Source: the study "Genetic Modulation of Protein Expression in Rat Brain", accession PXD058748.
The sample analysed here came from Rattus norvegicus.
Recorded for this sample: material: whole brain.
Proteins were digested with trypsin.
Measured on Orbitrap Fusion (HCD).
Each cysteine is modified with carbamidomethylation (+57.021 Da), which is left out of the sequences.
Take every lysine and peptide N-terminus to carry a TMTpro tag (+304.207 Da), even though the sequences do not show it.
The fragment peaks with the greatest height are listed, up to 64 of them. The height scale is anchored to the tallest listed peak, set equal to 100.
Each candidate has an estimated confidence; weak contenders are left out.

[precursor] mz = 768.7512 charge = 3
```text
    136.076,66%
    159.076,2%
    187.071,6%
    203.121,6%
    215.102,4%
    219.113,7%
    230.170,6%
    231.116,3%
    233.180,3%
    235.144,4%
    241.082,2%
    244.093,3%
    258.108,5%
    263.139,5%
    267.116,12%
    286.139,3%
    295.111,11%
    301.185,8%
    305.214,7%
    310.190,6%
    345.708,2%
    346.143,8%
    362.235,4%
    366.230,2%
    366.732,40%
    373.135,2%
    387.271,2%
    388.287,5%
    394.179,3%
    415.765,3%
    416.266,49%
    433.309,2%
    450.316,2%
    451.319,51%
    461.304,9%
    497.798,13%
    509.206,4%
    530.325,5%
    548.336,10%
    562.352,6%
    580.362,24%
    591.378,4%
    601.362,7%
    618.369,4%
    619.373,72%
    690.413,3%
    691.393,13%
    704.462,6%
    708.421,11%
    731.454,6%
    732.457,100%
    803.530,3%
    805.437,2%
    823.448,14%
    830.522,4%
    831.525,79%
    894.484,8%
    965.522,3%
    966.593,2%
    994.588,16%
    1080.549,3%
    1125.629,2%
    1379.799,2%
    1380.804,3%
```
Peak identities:
y1 +K 451.319
y2 +E 580.362
y3 +Q 708.421
y4 +D 823.448
y5 +A 894.484
y6 +A 965.522
y7 +D 1080.549
b1 +G 362.235
b2 +V 461.304
b3 +S 548.336
b4 +A 619.373
b5 +I 732.457
b6 +V 831.525
b7 +Y 994.588
b8 +M 1125.629
y2-H2O 562.352
y3-H2O 690.413
y3-NH3 691.393
y3-H2O++ 345.708
y4-H2O 805.437
b3-H2O 530.325
b4-H2O 601.362
a2 433.309
a4 591.378
a5 704.462
a6 803.530
a7 966.593
internal-SA 159.076
internal-DA 187.071
internal-MV-CO 203.121
internal-VD 215.102
internal-MV 231.116
internal-VY-CO 235.144
internal-DQ 244.093
internal-QE 258.108
internal-VY 263.139
internal-YM-CO 267.116
internal-VDA 286.139
internal-YM 295.111
internal-MVD 346.143
internal-DQE 373.135
internal-VYM 394.179
internal-YMVD 509.206
Y immonium 136.076
tag ion 305.214
Putative IDs:
- GVSAIVYMVDAADQEK: almost certain, 99%
Modified residues: only the fixed ones
Calculated mass: 2303.2328 Da
Precursor mass error: -0.5 ppm
Matched intensity: 79%
Cleavages seen: 15 of 15
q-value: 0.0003
From protein: Similar to ADP-ribosylation factor-like 10B (Predicted) (Arl8a, A6ICE2)
Protein positions: 88-103
Taxon: Rattus norvegicus
Precursor neutral mass: 2303.232 Da
Order taken from the database: none